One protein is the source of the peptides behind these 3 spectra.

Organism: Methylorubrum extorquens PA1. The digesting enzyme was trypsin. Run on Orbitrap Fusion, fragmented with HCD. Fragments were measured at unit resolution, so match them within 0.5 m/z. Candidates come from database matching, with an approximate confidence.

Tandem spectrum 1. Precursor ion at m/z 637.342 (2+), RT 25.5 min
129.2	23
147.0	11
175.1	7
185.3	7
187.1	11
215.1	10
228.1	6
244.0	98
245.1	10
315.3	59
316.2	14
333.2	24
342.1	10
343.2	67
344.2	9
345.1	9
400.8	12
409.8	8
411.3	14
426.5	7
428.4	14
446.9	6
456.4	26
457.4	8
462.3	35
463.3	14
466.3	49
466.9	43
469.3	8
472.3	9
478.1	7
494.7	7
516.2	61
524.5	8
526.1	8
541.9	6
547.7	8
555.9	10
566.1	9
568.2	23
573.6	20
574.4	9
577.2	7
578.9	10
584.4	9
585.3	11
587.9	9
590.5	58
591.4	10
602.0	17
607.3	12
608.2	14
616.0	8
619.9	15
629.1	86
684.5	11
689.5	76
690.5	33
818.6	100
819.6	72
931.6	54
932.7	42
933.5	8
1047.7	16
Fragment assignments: [(175.1, "y1"), (333.2, "y3"), (462.3, "y4"), (590.5, "y5"), (689.5, "y6"), (818.6, "y7"), (409.8, "y7^2+"), (931.6, "y8"), (466.3, "y8^2+"), (516.2, "y9^2+"), (573.6, "y10^2+"), (602.0, "y11^2+"), (129.2, "b2"), (343.2, "b4"), (456.4, "b5"), (585.3, "b6"), (684.5, "b7"), (428.4, "a5"), (315.3, "a4 or y3-18"), (457.4, "b5 isotope"), (463.3, "y4 isotope"), (591.4, "y5 isotope"), (690.5, "y6 isotope")]
Top candidate: AGDVIEVKEASR
Estimated confidence: near certain

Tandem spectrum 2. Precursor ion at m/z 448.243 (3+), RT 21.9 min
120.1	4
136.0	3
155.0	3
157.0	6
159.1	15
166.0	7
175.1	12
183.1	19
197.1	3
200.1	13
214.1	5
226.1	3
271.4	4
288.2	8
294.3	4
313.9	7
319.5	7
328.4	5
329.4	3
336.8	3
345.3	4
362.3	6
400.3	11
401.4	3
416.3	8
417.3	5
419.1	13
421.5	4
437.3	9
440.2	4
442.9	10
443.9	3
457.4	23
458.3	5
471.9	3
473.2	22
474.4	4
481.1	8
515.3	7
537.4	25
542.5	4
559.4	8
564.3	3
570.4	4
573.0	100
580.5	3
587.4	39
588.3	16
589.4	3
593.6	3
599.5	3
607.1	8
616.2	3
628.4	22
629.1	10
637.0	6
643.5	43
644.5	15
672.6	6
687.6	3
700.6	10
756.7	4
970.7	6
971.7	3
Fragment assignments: [(400.3, "y3"), (457.4, "y4"), (643.5, "y5"), (288.2, "b2"), (345.3, "b3"), (473.2, "b4"), (587.4, "b5"), (294.3, "b5^2+"), (700.6, "b6"), (559.4, "a5"), (159.1, "imm. W"), (401.4, "y3 isotope"), (458.3, "y4 isotope"), (474.4, "b4 isotope"), (588.3, "b5 isotope"), (644.5, "y5 isotope")]
Top candidate: RMGQNIWGRPK
Estimated confidence: near certain

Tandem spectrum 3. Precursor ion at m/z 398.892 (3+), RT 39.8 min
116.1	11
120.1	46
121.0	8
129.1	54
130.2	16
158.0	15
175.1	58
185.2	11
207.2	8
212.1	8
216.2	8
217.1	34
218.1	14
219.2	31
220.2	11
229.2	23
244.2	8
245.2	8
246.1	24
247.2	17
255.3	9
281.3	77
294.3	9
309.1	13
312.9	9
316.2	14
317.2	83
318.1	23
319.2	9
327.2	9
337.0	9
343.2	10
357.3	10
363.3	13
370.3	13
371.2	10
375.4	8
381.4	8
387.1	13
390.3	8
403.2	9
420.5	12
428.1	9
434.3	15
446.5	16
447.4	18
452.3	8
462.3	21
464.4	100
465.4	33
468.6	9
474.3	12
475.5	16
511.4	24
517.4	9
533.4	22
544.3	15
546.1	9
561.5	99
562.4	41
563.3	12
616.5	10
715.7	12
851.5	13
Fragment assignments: [(175.1, "y1"), (246.1, "y2"), (317.2, "y3"), (464.4, "y4"), (561.5, "y5"), (281.3, "y5^2+"), (216.2, "b2"), (363.3, "b3"), (462.3, "b4"), (533.4, "b5"), (475.5, "b9^2+"), (229.2, "y2-17"), (120.1, "imm. F"), (465.4, "y4 isotope"), (562.4, "y5 isotope")]
Top candidate: SKFVATPFAAR
Estimated confidence: near certain

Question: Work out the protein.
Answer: Small ribosomal subunit protein uS4 (rpsD, A9W966).

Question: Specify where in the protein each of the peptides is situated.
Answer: RMGQNIWGRPK (14-24), SKFVATPFAAR (103-113), AGDVIEVKEASR (137-148).

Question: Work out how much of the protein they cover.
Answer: Coverage 17% (34/205 residues).